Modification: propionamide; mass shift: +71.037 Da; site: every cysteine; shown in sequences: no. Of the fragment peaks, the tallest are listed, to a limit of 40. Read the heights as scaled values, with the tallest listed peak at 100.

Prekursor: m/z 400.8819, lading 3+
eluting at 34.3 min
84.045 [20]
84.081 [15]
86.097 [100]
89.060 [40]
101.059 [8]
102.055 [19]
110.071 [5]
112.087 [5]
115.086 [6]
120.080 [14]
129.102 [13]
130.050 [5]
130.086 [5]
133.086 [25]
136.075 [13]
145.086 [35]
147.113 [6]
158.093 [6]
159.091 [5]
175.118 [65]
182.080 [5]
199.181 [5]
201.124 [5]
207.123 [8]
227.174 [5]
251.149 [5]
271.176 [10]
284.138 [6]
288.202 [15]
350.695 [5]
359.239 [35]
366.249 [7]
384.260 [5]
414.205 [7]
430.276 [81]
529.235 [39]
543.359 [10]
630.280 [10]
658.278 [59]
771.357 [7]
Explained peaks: [(175.118, "y1"), (288.202, "y2"), (359.239, "y3"), (430.276, "y4"), (543.359, "y5"), (414.205, "b4"), (529.235, "b5"), (658.278, "b6"), (771.357, "b7"), (158.093, "y1-17"), (271.176, "y2-17"), (630.280, "a6"), (84.045, "imm(E-18)"), (86.097, "imm(L/I)"), (102.055, "imm(E)"), (112.087, "imm(R-17)")]
Possible sequences: {"ARADDELAALR": "99%"}
Theoretical neutral mass: 1199.6258 Da
Precursor error: -1.6 ppm
Share of listed intensity explained: 66%
Backbone bonds with an ion: 7 of 10
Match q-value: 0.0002
Protein: Nestin (NES, A0AAA9SDR8)
Protein positions: 54-64
Species: Bos taurus
Neutral mass: 1199.624 Da
Order taken from the database: A1-D4

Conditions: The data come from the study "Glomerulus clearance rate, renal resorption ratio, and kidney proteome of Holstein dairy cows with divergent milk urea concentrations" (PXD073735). This sample is of Bos taurus origin. Experimental condition: strain: German Holstein; material: kidney cortex and medulla; medium: total mixed ration, 15% crude protein. Protease for the digest: trypsin. The mass spectrometer was Q Exactive HF.